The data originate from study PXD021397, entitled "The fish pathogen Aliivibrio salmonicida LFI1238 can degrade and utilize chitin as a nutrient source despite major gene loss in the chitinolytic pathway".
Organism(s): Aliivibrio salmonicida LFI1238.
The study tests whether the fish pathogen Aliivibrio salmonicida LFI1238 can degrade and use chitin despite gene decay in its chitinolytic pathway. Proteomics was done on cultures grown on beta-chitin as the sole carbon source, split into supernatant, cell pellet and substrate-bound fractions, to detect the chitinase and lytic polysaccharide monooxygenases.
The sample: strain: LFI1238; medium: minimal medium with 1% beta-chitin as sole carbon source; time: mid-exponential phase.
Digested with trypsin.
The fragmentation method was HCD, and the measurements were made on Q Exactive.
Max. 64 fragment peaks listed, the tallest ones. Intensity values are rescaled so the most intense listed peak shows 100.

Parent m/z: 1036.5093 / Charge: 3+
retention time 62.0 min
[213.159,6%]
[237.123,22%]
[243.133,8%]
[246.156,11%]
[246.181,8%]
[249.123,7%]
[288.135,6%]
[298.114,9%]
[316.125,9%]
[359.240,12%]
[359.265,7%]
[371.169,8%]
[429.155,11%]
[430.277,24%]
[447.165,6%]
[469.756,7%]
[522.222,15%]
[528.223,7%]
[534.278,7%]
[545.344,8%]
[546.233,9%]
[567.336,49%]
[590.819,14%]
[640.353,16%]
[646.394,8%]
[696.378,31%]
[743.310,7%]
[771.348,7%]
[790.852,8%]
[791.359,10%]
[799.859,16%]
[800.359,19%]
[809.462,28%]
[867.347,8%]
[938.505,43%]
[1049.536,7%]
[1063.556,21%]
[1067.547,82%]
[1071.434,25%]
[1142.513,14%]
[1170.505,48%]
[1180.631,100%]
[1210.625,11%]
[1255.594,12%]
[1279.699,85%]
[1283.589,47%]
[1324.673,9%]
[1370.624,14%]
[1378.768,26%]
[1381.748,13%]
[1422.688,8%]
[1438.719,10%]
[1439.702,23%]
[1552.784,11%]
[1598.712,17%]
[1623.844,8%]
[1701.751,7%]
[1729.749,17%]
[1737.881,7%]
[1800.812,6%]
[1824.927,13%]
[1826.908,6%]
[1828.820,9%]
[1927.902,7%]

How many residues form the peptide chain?
It contains 29 residues.

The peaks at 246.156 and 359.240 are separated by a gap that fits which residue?
They sit 113.084 apart, and that matches leucine or isoleucine (L/I) (residue mass 113.084).

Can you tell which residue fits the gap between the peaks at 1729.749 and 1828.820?
Spacing 99.071 -> valine (V), residue mass 99.068.

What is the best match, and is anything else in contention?
  TYDTDRDGFVISGGGGMVVIEELEHALAR, probability 99%

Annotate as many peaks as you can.
  213.159 int. VI
  237.123 a2+
  243.133 int. IE
  246.156 y2+
  359.240 y3+
  430.277 y4+
  469.756 y8++
  534.278 y9++
  567.336 y5+
  590.819 y10++
  640.353 y11++
  696.378 y6+
  771.348 b15++
  790.852 b16-H2O++
  791.359 b16-H2O++ iso1
  799.859 b16++
  800.359 b16++ iso1
  809.462 y7+
  867.347 b7+
  938.505 y8+
  1049.536 y9-H2O+
  1067.547 y9+
  1071.434 b9+
  1142.513 a10+
  1170.505 b10+
  1180.631 y10+
  1255.594 a11+
  1279.699 y11+
  1283.589 b11+
  1370.624 b12+
  1378.768 y12+
  1422.688 b27-H2O++
  1598.712 b16+
  1623.844 y15+
  1701.751 a17+
  1729.749 b17+
  1737.881 y17+
  1800.812 a18+
  1824.927 y18+
  1828.820 b18+
Likely also present: FTDSAINNFGSSWTWLVK, 2+, precursor 1037.01. Ions: y2+ 246.181, b2+ 249.123, y3+ 359.265, b5+ 522.222, y4+ 545.344, y5+ 646.394, y9+ 1063.556, y10+ 1210.625, y11+ 1324.673, y12+ 1438.719